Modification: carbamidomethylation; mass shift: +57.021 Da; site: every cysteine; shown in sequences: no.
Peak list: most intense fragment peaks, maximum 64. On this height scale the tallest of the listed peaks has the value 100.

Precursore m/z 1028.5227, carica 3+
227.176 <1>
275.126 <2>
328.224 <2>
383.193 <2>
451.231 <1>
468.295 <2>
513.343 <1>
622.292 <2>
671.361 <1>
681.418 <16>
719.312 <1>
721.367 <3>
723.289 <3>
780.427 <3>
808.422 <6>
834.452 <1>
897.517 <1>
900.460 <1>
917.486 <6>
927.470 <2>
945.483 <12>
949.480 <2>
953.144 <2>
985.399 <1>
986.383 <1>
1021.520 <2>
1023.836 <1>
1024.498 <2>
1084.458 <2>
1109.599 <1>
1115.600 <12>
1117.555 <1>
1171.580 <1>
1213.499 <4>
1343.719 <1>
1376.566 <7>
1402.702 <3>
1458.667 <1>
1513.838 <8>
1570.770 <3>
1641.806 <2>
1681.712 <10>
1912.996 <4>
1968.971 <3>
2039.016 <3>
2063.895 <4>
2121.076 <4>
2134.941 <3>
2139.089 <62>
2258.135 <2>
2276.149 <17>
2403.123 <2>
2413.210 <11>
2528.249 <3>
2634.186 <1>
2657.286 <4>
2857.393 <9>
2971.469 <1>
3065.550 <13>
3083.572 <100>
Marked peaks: 227.176 is b2, 275.126 is int. HH, 328.224 is b3, 468.295 is y4, 671.361 is b6, 681.418 is y6, 780.427 is a7, 808.422 is b7, 917.486 is a8, 927.470 is b18 2+, 945.483 is b8, 953.144 is y27 3+, 1021.520 is y20 2+, 1115.600 is y10, 1171.580 is b10, 1343.719 is y12, 1641.806 is b16, 1912.996 is y19, 1968.971 is b19, 2121.076 is y21-H2O, 2139.089 is y21, 2258.135 is y22-H2O, 2276.149 is y22, 2413.210 is y23, 2528.249 is y24, 2657.286 is y25, 2857.393 is y27, 3083.572 is p
Match: IITVEDHHPEGGLGDAVLDAFTDGRPVPR
Estimated probability: 99%
Modifications: none | Chemical formula: C135H211N39O44 | Precursor mass error: -0.3 ppm | Intensity explained: 76% | Bonds covered: 15 of 28 | Taxon: Streptomyces rimosus | Measured neutral mass: 3082.546 Da

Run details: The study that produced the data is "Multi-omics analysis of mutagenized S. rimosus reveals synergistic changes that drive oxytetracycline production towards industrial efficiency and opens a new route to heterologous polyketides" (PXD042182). Sample source (organism): Streptomyces rimosus subsp. rimosus. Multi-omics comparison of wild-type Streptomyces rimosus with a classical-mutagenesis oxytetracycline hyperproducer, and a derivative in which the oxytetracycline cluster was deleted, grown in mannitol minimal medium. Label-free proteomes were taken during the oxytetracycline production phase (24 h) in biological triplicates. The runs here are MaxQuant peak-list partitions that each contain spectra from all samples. Digest: trypsin. Run on Q Exactive HF. Where isotope peaks gave a fragment's charge, it was converted to its singly charged m/z.